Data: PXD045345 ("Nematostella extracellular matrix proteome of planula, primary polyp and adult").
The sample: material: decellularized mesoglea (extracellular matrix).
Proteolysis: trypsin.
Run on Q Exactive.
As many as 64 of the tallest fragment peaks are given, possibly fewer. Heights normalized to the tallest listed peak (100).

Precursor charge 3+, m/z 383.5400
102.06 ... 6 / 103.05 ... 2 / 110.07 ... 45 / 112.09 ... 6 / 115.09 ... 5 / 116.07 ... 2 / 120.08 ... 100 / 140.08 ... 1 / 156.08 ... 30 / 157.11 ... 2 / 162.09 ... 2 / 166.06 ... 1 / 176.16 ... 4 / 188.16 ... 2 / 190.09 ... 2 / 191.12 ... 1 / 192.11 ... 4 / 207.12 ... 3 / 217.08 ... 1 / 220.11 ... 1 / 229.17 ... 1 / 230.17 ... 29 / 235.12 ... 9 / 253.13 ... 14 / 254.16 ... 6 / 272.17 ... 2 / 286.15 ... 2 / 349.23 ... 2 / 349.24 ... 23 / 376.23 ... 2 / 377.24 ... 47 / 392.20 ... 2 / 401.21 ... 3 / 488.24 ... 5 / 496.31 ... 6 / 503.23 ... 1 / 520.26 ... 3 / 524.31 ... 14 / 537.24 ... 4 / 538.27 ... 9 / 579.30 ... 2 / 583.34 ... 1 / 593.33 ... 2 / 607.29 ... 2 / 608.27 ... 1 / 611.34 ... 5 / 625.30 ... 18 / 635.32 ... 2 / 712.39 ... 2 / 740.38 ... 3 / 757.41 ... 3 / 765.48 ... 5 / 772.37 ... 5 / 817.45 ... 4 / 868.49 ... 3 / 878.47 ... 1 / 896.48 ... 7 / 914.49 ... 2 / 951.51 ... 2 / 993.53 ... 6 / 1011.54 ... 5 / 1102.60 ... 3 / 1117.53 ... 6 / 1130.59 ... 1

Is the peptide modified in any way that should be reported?
Yes, specifically a TMT 6/10/11-plex tag on the N-terminus.

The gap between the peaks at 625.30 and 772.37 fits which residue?
The residue mass of phenylalanine (F) is 147.07, which matches the gap of 147.07.

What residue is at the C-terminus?
H = histidine.

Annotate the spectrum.
| m/z | ion |
|---|---|
| 120.08 | imm. F |
| 377.24 | b1 |
| 110.07 | imm. H |
| 156.08 | y1 |
| 230.17 | cleaved tag |
| 349.24 | a1 |
| 625.30 | y5 |
| 253.13 | y2 |
| 524.31 | b2 |
| 538.27 | y4 |
| 235.12 | y2-H2O |
| 896.48 | b5 |
| 496.31 | a2 |
| 993.53 | b6 |
| 102.06 | imm. E |
| 112.09 | imm. R-NH3 |
| 254.16 | RP internal |
| 772.37 | y6 |
| 611.34 | b3 |
| 520.26 | y4-H2O |
| 740.38 | b4 |
| 868.49 | a5 |
| 392.20 | y3-NH3 |
| 286.15 | ER internal |
| 593.33 | b3-H2O |
| 607.29 | y5-H2O |
| 712.39 | a4 |
| 608.27 | y5-NH3 |
| 878.47 | b5-H2O |
| 217.08 | SE internal |
| 583.34 | a3 |

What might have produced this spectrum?
1. (+229.16)-FFSERPH (prob. 0.99)